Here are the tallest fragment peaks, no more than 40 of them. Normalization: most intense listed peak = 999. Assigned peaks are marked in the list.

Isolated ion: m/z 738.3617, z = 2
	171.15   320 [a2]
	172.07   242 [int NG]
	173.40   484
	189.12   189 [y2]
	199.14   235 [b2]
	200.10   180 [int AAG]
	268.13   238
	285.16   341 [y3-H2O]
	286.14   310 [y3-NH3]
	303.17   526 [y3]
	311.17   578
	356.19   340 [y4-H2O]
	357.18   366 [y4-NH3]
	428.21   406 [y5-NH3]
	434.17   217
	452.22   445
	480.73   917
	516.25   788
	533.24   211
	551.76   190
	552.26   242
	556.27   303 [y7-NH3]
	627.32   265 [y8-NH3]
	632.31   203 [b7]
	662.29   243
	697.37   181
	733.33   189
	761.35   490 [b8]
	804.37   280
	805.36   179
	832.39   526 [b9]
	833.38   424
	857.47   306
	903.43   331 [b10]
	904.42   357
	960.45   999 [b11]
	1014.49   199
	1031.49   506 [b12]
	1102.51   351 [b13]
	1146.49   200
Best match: VVGSM[Oxidation]AAEAAGAAANGL
ID confidence: 99%
Monoisotopic mass: 1474.7086 Da; Error: +0.2 ppm; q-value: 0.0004; Organism: Ferrimicrobium acidiphilum; Measured neutral mass: 1474.709 Da; Peptide ends: one end was not made by the enzyme

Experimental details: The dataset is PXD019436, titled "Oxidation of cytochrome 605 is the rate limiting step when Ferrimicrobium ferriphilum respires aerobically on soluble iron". Sampled organism(s): Ferrimicrobium acidiphilum DSM 19497. Sample details: strain: DSM 19497; material: cells. Enzymatic digestion was performed using trypsin. Which instrument and fragmentation? Orbitrap Fusion and HCD.